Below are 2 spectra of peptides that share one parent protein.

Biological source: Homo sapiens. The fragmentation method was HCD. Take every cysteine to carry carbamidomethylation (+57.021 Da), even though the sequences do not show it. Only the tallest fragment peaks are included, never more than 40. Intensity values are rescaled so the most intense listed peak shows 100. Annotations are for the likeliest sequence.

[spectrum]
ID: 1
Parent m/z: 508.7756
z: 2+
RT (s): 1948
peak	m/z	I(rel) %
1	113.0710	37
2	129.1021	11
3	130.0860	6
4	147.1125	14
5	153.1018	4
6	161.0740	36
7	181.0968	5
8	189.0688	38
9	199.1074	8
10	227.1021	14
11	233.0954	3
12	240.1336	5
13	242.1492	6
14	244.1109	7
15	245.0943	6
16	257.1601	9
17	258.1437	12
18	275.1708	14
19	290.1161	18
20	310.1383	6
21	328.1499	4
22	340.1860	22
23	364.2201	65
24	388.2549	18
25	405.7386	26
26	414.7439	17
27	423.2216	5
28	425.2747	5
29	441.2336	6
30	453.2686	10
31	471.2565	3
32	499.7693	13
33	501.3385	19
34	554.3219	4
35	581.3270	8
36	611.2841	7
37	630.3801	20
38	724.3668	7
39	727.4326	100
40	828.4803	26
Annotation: y1-H2O+ 129.1021, y1-NH3+ 130.0860, y1+ 147.1125, a2+ 161.0740, internal TP-H2O 181.0968, b2+ 189.0688, internal TP 199.1074, internal PE 227.1021, internal MT 233.0954, internal IQ 242.1492, y2-H2O+ 257.1601, y2-NH3+ 258.1437, y2+ 275.1708, b3+ 290.1161, internal TPE-H2O 310.1383, internal TPE 328.1499, internal PEI 340.1860, y6++ 364.2201, y3+ 388.2549, y7-H2O++ 405.7386, y7++ 414.7439, internal TPEI 441.2336, internal PEII 453.2686, y8-H2O++ 471.2565, parent-H2O++ 499.7693, y4+ 501.3385, internal PEIIQ 581.3270, b6-H2O+ 611.2841, y5+ 630.3801, b7-H2O+ 724.3668, y6+ 727.4326, y7+ 828.4803
Ranked matches:
1) GMTPEIIQK (99%)

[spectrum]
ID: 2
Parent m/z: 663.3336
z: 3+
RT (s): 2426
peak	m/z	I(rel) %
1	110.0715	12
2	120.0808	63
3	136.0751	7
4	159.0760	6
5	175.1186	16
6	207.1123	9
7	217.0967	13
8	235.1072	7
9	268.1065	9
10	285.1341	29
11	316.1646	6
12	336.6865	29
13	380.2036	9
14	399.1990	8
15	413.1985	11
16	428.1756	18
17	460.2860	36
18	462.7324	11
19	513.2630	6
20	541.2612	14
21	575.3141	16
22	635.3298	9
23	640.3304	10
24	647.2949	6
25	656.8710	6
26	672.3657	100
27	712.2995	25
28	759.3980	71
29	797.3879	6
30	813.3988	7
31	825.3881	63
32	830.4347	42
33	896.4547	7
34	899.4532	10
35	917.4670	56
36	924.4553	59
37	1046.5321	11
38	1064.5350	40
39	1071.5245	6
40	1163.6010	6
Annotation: immonium H 110.0715, immonium F 120.0808, internal SA 159.0760, y1+ 175.1186, internal FS-CO 207.1123, internal FS-H2O 217.0967, internal FS 235.1072, b2+ 285.1341, y6++ 336.6865, y7++ 380.2036, b7++ 413.1985, internal PSQD 428.1756, y4+ 460.2860, b8++ 462.7324, internal PSQDL 541.2612, y5+ 575.3141, internal PSQDLV 640.3304, y6+ 672.3657, b6+ 712.2995, y7+ 759.3980, a7+ 797.3879, b7+ 825.3881, y8+ 830.4347, a8+ 896.4547, y9-H2O+ 899.4532, y9+ 917.4670, b8+ 924.4553, y10-H2O+ 1046.5321, y10+ 1064.5350, b9+ 1071.5245, y11+ 1163.6010
Ranked matches:
1) FHPSQDLVFSASPDATIR (99%)

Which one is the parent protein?
Pre-mRNA-processing factor 19 (PRPF19, Q9UMS4).

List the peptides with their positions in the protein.
GMTPEIIQK (167-175), FHPSQDLVFSASPDATIR (272-289).

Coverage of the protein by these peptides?
The protein has 504 residues and they cover 27 of them (5%).